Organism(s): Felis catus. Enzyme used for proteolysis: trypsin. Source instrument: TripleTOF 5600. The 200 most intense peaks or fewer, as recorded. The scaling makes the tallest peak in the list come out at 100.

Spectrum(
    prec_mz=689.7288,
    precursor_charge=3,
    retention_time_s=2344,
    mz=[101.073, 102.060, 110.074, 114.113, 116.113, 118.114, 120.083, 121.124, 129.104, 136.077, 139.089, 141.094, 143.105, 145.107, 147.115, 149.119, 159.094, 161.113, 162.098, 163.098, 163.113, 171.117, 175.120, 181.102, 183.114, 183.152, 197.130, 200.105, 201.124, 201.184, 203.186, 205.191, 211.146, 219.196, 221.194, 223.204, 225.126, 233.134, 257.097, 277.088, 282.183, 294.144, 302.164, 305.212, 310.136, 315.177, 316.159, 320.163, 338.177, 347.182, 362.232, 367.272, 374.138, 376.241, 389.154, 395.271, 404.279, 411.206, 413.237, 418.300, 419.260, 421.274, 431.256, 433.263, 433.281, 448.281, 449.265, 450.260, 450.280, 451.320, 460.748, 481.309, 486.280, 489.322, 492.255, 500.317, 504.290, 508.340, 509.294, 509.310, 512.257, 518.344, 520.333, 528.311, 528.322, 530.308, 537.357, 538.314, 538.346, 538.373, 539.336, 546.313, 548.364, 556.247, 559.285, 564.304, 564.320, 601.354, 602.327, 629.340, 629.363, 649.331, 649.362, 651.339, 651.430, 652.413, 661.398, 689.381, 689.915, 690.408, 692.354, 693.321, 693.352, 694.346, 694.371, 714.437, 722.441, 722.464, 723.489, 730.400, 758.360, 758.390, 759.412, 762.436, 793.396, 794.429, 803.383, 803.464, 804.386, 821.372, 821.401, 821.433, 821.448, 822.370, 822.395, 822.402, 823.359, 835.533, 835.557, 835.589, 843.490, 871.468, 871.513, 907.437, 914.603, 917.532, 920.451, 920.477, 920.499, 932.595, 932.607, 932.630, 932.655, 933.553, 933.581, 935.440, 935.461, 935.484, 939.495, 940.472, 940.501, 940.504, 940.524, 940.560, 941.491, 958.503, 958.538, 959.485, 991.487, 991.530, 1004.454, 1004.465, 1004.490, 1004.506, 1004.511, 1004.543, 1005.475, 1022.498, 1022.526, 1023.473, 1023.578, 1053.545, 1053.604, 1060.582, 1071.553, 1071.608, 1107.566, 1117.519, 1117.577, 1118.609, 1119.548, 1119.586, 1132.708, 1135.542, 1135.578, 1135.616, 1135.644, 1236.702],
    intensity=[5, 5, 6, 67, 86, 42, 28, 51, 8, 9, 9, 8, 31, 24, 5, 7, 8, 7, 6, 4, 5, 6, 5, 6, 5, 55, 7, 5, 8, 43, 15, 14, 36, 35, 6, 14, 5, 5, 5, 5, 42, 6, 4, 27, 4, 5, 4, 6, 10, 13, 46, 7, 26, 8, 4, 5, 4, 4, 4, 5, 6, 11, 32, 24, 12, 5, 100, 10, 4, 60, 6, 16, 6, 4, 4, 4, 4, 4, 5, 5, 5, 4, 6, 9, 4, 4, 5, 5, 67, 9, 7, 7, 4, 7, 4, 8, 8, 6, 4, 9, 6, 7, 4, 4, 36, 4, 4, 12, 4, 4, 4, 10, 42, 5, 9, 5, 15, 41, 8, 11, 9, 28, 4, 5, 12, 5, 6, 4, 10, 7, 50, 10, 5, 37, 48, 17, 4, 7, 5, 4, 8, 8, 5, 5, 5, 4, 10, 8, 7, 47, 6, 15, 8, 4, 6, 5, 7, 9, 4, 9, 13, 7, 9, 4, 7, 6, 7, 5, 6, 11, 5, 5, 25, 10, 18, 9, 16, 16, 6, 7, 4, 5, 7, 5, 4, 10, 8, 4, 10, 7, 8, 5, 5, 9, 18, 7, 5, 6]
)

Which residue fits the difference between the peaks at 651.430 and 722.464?
The gap equals 71.034 and corresponds to alanine (A), which has a residue mass of 71.037.

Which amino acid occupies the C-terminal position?
The residue is lysine (K).

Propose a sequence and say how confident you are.
[+304.2054]-GSPM[+15.9949]EISLPIALSK[+304.2054] (confidence 99%)

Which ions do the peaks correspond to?
tag reporter (114.11), tag reporter (116.11), tag reporter (118.11), cleaved tag (305.21), b1 (362.23), int PM[+15.9949]E (374.14), a2 (421.27), b2-H2O (431.26), b2 (449.27), y1 (451.32), y2-H2O (520.33), b3-H2O (528.31), y2 (538.35), b3 (546.31), y3 (651.43), b4 (693.35), y4 (722.46), b5-CH4SO (758.39), b5-H2O (804.39), y5 (835.56), y6-H2O (914.60), y6 (932.61), b6 (935.48), b7-H2O (1004.51), b7 (1022.53), b8-H2O (1117.58), y8 (1132.71), b8 (1135.58)

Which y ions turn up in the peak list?
y1, y2, y3, y4, y5, y6 and y8.

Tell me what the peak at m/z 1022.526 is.
m/z 1022.526 is assigned as b7, that is, the first 7 residues (GSPMEIS), charge 1+.

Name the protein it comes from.
Leukotriene A(4) hydrolase (LTA4H, A0ABI7XWI5), residues 84 to 97.

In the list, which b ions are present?
b1, b2, b3, b4, b6, b7 and b8.